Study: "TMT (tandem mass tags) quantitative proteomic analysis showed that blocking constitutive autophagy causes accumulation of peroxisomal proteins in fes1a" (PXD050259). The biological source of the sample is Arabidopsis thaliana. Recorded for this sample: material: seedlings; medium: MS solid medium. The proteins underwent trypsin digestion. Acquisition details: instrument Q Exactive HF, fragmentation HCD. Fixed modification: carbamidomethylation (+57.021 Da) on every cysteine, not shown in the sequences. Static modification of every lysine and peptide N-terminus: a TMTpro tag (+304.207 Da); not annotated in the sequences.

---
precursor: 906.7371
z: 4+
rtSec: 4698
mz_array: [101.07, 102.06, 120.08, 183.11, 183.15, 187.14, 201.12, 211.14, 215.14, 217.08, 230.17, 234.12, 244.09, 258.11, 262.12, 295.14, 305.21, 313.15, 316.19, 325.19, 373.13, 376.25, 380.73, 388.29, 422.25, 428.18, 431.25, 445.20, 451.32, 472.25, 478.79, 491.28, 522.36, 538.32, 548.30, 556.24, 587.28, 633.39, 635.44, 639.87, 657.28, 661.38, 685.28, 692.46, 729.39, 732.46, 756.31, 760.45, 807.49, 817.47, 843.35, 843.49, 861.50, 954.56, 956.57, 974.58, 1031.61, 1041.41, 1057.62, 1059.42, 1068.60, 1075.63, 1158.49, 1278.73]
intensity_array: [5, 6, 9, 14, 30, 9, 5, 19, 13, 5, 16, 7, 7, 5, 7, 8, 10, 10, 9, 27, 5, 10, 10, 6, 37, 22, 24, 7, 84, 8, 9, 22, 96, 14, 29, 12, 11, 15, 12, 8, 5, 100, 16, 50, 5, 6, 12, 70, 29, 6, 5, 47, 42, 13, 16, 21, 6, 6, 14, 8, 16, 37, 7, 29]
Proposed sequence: ADGLVTLTPSQDQEASSEVLPINFDGLAK (prob. 0.99)
PTMs: only the fixed ones; Chemical formula: C147[13C]14H261N35[15N]4O54; Monoisotopic mass: 3622.9227 Da; Precursor mass error: -0.9 ppm; Share of listed intensity explained: 85%; Backbone bonds with an ion: 16 of 28; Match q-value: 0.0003
Ions assigned:
451.32 y1
522.36 y2
635.44 y3
692.46 y4
807.49 y5
954.56 y6
1068.60 y7
1278.73 y9
639.87 y9^2
376.25 b1
491.28 b2
548.30 b3
661.38 b4
760.45 b5
861.50 b6
974.58 b7
1075.63 b8
843.49 b6-H2O
956.57 b7-H2O
1057.62 b8-H2O
633.39 a4
732.46 a5
183.11 VT-H2O internal
183.15 LP-CO internal
187.14 TL-CO internal
201.12 VT internal
211.14 LP internal
215.14 TL internal
217.08 SE internal
234.12 NF-CO internal
244.09 QD internal
258.11 QE internal
262.12 NF internal
295.14 PSQ-H2O internal
313.15 PSQ internal
316.19 TLT internal
325.19 PIN internal
373.13 DQE internal
428.18 PSQD internal
472.25 PINF internal
556.24 PSQDQ internal
587.28 PINFD internal
685.28 PSQDQE internal
101.07 immonium Q
102.06 immonium E
120.08 immonium F
305.21 cleaved tag